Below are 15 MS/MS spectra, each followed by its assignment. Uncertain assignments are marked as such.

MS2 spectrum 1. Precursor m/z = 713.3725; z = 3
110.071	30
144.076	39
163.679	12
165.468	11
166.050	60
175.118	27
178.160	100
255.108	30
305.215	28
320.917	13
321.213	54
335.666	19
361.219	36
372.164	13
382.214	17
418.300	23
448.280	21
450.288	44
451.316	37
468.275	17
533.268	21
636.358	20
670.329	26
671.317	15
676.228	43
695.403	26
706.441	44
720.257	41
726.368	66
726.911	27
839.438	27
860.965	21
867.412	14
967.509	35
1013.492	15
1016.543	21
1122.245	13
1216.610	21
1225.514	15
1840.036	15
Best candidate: [TMTpro]-YEELQITAGRHGDSVR isolated at M+3
Certainty: 60%
Next best: [TMTpro]-YEELQ[Deamidated]ITAGRHGDSVR isolated at M+2 (prob. 30%)
Assigned peaks for the leading candidate: H immonium = 110.07 | y1 = 175.12 | tag ion = 305.22 | y6²⁺ = 335.67 | y3 = 361.22 | b1 = 468.28 | y5 = 533.27 | y6 = 670.33 | b3 = 726.37 | b4 = 839.44 | b5 = 967.51

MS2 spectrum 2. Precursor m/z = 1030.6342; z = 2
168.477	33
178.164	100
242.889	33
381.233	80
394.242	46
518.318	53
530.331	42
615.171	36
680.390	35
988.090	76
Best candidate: [TMTpro]-VN[Deamidated]K[TMTpro]ITITNDK[TMTpro] isolated at M+1
Certainty: 25%
Next best: none close
Assigned peaks: y3 = 680.39

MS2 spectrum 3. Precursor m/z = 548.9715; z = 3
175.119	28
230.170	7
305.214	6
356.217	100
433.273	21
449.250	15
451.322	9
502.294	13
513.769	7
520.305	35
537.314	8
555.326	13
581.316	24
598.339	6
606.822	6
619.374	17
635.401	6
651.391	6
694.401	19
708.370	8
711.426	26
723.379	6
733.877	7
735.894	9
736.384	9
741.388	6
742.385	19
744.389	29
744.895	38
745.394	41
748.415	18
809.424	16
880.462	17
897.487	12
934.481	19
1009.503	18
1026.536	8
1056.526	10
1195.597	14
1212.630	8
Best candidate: [TMTpro]-QSVEADIN[Ammonia-loss]GLRR
Certainty: 75%
Next best: none close
Assigned peaks: y1 = 175.12 | tag ion = 305.21 | y6²⁺ = 356.22 | b1 = 433.27 | y8²⁺ = 449.25 | b2-H2O = 502.29 | y9²⁺ = 513.77 | b2 = 520.31 | y5-NH3 = 581.32 | y5 = 598.34 | y11²⁺ = 606.82 | b3 = 619.37 | y6-NH3 = 694.40 | y6 = 711.43 | b11²⁺ = 735.89 | b4 = 748.42 | y7-NH3 = 809.42 | y8-NH3 = 880.46 | y8 = 897.49 | b6 = 934.48 | y9-NH3 = 1009.50 | y9 = 1026.54 | y11-NH3 = 1195.60 | y11 = 1212.63

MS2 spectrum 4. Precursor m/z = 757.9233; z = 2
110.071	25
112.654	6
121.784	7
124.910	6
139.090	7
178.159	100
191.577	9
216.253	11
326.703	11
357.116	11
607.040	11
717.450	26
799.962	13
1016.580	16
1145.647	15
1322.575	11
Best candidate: [TMTpro]-LDALVAEEHLT
Certainty: 75%
Next best: none close
Assigned peaks: H immonium = 110.07 | b4 = 717.45 | b7 = 1016.58 | b8 = 1145.65

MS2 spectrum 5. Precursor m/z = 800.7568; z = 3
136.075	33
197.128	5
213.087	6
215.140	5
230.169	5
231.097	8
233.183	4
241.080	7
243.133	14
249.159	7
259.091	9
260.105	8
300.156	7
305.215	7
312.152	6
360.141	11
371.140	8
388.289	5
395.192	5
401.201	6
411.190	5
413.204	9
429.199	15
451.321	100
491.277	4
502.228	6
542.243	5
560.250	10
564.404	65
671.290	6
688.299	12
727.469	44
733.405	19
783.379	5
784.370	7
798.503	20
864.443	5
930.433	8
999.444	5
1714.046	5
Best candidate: ADLEMQIESLTEELAYLK[TMTpro]
Certainty: 90%
Next best: none close
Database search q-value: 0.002
Assigned peaks: Y immonium = 136.08 | internal LT-H2O = 197.13 | internal TE-H2O = 213.09 | internal LT = 215.14 | internal TE = 231.10 | internal EE-H2O = 241.08 | internal LE = 243.13 | internal EE = 259.09 | internal MQ = 260.11 | b3 = 300.16 | tag ion = 305.22 | internal TEE = 360.14 | a4 = 401.20 | b4-H2O = 411.19 | b4 = 429.20 | y1 = 451.32 | y2 = 564.40 | b6 = 688.30 | y3 = 727.47 | b7-H2O = 783.38 | y4 = 798.50 | b8 = 930.43 | b9-H2O = 999.44

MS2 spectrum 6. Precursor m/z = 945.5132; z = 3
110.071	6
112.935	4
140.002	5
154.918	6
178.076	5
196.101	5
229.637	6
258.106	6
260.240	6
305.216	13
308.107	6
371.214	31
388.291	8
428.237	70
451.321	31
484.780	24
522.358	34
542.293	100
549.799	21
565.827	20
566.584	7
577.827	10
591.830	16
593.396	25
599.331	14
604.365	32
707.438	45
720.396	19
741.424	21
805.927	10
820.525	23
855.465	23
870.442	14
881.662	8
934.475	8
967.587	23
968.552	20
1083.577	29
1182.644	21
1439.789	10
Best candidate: unassigned

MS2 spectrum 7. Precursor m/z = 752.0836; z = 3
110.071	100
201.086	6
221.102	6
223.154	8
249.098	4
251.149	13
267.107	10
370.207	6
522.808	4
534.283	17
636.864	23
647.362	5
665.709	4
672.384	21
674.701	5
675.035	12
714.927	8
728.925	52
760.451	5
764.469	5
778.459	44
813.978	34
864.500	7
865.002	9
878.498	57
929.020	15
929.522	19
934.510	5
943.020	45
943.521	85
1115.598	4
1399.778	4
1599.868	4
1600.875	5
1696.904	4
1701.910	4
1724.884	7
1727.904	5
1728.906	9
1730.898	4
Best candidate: [TMTpro]-NDLLQRLDALVAEEHLT
Certainty: 99%
Next best: none close
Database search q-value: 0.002
Assigned peaks: H immonium = 110.07 | internal AE = 201.09 | internal HL-CO = 223.15 | internal EH-H2O = 249.10 | internal HL = 251.15 | internal EH = 267.11 | y3 = 370.21 | b6²⁺ = 522.81 | b2 = 534.28 | b8²⁺ = 636.86 | b3 = 647.36 | b9²⁺ = 672.38 | b10²⁺ = 728.93 | b4 = 760.45 | b11²⁺ = 778.46 | b12²⁺ = 813.98 | b13²⁺ = 878.50 | b14-NH3²⁺ = 934.51 | b14²⁺ = 943.02 | b14²⁺ iso1 = 943.52

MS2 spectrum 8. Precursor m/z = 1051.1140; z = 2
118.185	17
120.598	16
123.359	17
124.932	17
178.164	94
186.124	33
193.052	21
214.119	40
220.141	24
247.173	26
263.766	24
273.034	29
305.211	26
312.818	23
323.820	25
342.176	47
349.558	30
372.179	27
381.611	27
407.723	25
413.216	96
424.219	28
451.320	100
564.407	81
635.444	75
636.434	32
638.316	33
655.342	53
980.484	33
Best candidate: NVQALEIELQSQLALK[TMTpro]
Certainty: 90%
Next best: none close
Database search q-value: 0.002
Assigned peaks: a2 = 186.12 | b2 = 214.12 | b3 = 342.18 | internal EIE = 372.18 | b4 = 413.22 | y1 = 451.32 | y2 = 564.41 | y3 = 635.44 | b6-NH3 = 638.32 | b6 = 655.34

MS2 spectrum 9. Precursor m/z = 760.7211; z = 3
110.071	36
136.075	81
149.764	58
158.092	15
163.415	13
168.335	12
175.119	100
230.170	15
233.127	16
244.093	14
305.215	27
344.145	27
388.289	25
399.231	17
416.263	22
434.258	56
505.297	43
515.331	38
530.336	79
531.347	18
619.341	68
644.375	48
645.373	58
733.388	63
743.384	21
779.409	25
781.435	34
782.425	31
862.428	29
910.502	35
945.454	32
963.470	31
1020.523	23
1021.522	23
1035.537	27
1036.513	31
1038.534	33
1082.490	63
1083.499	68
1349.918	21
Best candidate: [TMTpro]-EGQGEGETQEAAAATAAARR isolated at M+2
Certainty: 75%
Next best: none close
Assigned peaks: y1-NH3 = 158.09 | y1 = 175.12 | internal GEG = 244.09 | tag ion = 305.22 | b1 = 434.26 | b3 = 619.34 | y6 = 645.37 | b6 = 862.43

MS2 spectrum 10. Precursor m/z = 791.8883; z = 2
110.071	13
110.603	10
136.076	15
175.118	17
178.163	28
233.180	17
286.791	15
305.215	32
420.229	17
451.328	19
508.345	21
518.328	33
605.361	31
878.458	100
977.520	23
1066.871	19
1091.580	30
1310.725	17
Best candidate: [TMTpro]-NVSTGDVNVEMN
Certainty: 80%
Next best: none close
Assigned peaks: tag ion = 305.22 | b2 = 518.33 | b3 = 605.36 | b6 = 878.46 | b7 = 977.52 | b8 = 1091.58

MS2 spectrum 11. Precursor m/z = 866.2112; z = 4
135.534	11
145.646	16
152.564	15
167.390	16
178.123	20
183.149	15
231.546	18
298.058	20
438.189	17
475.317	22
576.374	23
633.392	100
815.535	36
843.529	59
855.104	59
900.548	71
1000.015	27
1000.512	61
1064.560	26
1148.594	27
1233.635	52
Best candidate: [TMTpro]-GLTGPIGPP[Oxidation]GPAGAPGDK[TMTpro]GESGPSGPAGPTGAR
Certainty: 30%
Next best: none close
Assigned peaks: b2 = 475.32 | b3 = 576.37 | b4 = 633.39 | a6 = 815.54 | b6 = 843.53 | b7 = 900.55 | y19²⁺ = 1000.02 | y19²⁺ iso1 = 1000.51

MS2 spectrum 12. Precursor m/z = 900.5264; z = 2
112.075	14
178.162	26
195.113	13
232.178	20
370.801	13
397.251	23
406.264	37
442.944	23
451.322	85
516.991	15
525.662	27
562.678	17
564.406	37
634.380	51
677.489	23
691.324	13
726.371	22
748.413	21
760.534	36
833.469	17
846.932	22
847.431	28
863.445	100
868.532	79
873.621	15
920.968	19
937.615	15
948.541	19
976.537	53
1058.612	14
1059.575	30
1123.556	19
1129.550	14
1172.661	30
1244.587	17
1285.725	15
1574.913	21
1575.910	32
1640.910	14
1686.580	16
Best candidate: [TMTpro]-TLN[Deamidated]NDIM[Oxidation]LIK[TMTpro]
Certainty: 95%
Next best: none close
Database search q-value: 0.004
Assigned peaks: b1 = 406.26 | y1 = 451.32 | y2 = 564.41 | b3 = 634.38 | y3 = 677.49 | b4 = 748.41 | y4-CH4SO = 760.53 | b5 = 863.45 | p-CH4SO²⁺ = 868.53 | y5 = 937.62 | a6 = 948.54 | b6 = 976.54 | b7-CH4SO = 1059.58 | b7 = 1123.56

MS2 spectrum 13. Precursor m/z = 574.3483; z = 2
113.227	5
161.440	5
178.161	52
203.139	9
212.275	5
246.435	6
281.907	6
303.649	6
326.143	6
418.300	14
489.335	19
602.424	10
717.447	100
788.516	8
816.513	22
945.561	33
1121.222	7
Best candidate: [TMTpro]-LALDVEIA
Certainty: 99%
Next best: none close
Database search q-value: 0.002
Assigned peaks: y2 = 203.14 | b1 = 418.30 | b2 = 489.34 | b3 = 602.42 | b4 = 717.45 | a5 = 788.52 | b5 = 816.51 | b6 = 945.56

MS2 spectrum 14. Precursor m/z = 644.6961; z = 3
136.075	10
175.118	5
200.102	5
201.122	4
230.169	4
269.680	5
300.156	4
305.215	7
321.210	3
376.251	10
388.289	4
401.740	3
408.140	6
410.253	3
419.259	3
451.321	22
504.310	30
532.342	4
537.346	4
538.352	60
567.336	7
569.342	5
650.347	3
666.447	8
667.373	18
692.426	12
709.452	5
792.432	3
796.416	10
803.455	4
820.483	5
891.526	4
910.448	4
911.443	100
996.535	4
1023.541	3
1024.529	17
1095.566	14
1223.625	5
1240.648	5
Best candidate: [TMTpro]-AQYEEIAQ[Deamidated]RSK[TMTpro]
Certainty: 75%
Next best: [TMTpro]-AQYEEIAQRSK[TMTpro] isolated at M+1 (prob. 15%)
Assigned peaks for the leading candidate: Y immonium = 136.08 | y2²⁺ = 269.68 | tag ion = 305.22 | b1 = 376.25 | y1 = 451.32 | b2 = 504.31 | y2 = 538.35 | b3-NH3 = 650.35 | b3 = 667.37 | b4 = 796.42

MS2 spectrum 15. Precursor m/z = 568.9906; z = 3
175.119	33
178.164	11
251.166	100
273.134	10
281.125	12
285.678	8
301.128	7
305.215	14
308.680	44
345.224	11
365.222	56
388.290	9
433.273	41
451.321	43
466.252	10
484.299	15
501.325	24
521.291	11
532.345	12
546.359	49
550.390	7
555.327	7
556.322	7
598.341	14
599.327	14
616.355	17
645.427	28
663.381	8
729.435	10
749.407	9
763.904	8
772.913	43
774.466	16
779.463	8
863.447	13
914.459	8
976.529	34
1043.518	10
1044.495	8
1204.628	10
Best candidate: [TMTpro]-QLVESDIN[Deamidated]GLRR
Certainty: 99%
Next best: none close
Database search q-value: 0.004
Assigned peaks: y1 = 175.12 | y4²⁺ = 251.17 | tag ion = 305.22 | y5²⁺ = 308.68 | y6²⁺ = 365.22 | b1 = 433.27 | y8²⁺ = 466.25 | y4-NH3 = 484.30 | y4 = 501.33 | b2 = 546.36 | y5-NH3 = 599.33 | y5 = 616.36 | b3 = 645.43 | y6 = 729.44 | b4 = 774.47 | b6 = 976.53 | y9-NH3 = 1043.52 | b8 = 1204.63

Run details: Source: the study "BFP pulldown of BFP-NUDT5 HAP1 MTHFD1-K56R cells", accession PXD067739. Source organism: Homo sapiens. The sample: strain: HAP1; material: cells; genotype: MTHFD1 K56R; extract: BFP pulldown. Protein digestion was performed with trypsin. Spectra from Orbitrap Fusion Lumos, fragmentation method HCD.